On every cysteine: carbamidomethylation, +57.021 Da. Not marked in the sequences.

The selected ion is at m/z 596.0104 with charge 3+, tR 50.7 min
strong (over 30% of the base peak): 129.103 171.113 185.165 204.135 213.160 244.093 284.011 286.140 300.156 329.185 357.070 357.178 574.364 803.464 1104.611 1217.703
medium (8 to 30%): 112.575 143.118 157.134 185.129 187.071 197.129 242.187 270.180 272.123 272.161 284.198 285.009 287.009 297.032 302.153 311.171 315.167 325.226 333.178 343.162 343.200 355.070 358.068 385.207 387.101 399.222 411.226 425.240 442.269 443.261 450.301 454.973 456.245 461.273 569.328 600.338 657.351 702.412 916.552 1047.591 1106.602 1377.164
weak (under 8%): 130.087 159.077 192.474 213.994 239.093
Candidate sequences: {"IGDAIVLGMITQLKEGK": "very strong, 99%"}
Modifications: none
Error: +1.3 ppm
Share of listed intensity explained: 72%
Cleavages seen: 13 of 16
From protein: DNA polymerase epsilon subunit 2 (POLE2, P56282)
Protein's organism: Homo sapiens
Fragment ions:
| m/z | ion |
|---|---|
| 129.103 | y1-H2O |
| 130.087 | y1-NH3 |
| 143.118 | a2 |
| 157.134 | int. AI-CO |
| 159.077 | int. DA-CO |
| 171.113 | b2 |
| 185.129 | int. AI |
| 185.165 | int. IV-CO |
| 187.071 | int. DA |
| 204.135 | y2 |
| 213.160 | int. IV |
| 242.187 | int. LK |
| 244.093 | int. GDA |
| 270.180 | int. VLG |
| 284.198 | int. AIV |
| 286.140 | b3 |
| 300.156 | int. DAI |
| 302.153 | int. LGM |
| 315.167 | y3-H2O |
| 329.185 | a4 |
| 333.178 | y3 |
| 343.200 | y6-NH3 2+ |
| 357.178 | b4 |
| 399.222 | int. DAIV |
| 443.261 | y4-H2O |
| 461.273 | y4 |
| 569.328 | b6 |
| 574.364 | y5 |
| 702.412 | y6 |
| 803.464 | y7 |
| 916.552 | y8 |
| 1047.591 | y9 |
| 1104.611 | y10 |
| 1217.703 | y11 |

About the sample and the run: Sampled organism(s): Homo sapiens. Digestion protease: trypsin. Fragmentation | HCD.